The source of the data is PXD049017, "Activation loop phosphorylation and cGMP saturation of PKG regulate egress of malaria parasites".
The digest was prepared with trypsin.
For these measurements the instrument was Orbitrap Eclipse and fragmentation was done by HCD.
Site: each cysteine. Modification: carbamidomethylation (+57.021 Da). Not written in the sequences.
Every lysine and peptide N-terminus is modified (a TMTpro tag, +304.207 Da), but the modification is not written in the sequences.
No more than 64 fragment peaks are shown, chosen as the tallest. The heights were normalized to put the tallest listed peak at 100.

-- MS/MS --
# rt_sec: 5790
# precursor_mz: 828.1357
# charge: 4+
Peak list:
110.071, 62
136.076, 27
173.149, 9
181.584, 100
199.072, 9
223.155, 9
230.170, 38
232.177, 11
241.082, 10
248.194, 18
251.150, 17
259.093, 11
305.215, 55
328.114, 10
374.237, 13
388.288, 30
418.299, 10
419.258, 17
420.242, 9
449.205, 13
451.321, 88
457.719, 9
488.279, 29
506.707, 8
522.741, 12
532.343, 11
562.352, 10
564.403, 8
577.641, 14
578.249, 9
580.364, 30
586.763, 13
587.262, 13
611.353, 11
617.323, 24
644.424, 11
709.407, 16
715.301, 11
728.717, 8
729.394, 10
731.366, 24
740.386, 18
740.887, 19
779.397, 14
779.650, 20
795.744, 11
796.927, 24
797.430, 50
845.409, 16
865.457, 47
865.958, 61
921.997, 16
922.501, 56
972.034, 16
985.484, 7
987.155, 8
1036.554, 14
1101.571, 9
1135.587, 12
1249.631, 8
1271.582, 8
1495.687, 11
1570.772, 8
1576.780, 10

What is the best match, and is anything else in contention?
S(+79.97)NENNS(+79.97)EEVIHLLRENEEEEK (confidence 0.99)

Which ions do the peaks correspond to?
y1+	451.321
y2+	580.364
y3+	709.407
y9++	740.386
y10++	796.927
y11++	865.457
y12++	921.997
b3+	715.301
y2-H2O+	562.352
b2-H3PO4+	488.279
b3-H3PO4+	617.323
b4-H3PO4+	731.366
b5-H3PO4+	845.409
H immonium	110.071
whole tag	305.215
y9++ 13C	740.887
y11++ 13C	865.958